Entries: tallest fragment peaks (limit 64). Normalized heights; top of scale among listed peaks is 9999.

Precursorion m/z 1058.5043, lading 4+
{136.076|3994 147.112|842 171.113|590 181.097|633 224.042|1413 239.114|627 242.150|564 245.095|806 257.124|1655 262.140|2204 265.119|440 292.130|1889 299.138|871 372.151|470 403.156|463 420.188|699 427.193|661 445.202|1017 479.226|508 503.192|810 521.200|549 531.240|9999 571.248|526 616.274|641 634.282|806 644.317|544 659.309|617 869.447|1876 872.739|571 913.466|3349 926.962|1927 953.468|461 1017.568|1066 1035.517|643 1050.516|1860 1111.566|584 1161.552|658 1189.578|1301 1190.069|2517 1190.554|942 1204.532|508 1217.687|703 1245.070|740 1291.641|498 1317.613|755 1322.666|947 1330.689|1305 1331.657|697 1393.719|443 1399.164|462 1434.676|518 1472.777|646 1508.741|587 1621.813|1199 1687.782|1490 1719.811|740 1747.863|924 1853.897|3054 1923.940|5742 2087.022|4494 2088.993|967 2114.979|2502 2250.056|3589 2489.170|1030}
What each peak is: 147.112 y1 | 262.140 y2 | 531.240 y5 | 644.317 y6 | 913.466 y9 | 1050.516 y10 | 1291.641 y12 | 869.447 y16++ | 926.962 y17++ | 1923.940 y18 | 2087.022 y19 | 2250.056 y20 | 1189.578 y22++ | 1317.613 y24++ | 1399.164 y25++ | 521.200 b5 | 634.282 b6 | 1434.676 b15 | 1853.897 b18 | 953.468 y18-H2O++ | 2489.170 y23-NH3 | 1245.070 y23-NH3++ | 372.151 b4-H2O | 503.192 b5-H2O | 616.274 b6-H2O | 1204.532 b13-H2O | 242.150 internal IQ | 257.124 internal QQ | 292.130 internal YQ | 420.188 internal YQQ | 136.076 immonium Y
Proposed peptide: STNSMINTGSAASIVYQQGAYYAN[Deamidated]GEFIQIHPTAIPGDDK (prob. 0.90)
Chemical formula: C185H280N48O64S; Calculated mass: 4229.9852 Da; Precursor mass error: +0.7 ppm; Explained intensity: 66%; Cleavages seen: 17 of 39; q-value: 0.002; Protein match: Succinate dehydrogenase flavoprotein subunit (sdhA, P08065); Position in protein: 206-245; Measured neutral mass: 4229.988 Da; Residues the ladder does not order: S1-M5, N7-V15, G19-A20, G25-I28, Q29-I30, P32-A34, P36-D38

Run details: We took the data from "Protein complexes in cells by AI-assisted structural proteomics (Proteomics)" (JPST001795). Sample from Bacillus subtilis subsp. subtilis str. 168. Cells lysed with lysozyme and sonication, proteins precipitated with chloroform/methanol, reduced, alkylated with acrylamide and digested with LysC/trypsin, then cleaned on C18 StageTips; 90 min reversed-phase nanoLC on a Q Exactive HF with HCD. Experimental condition: strain: 168. The peptides come from proteins digested with trypsin.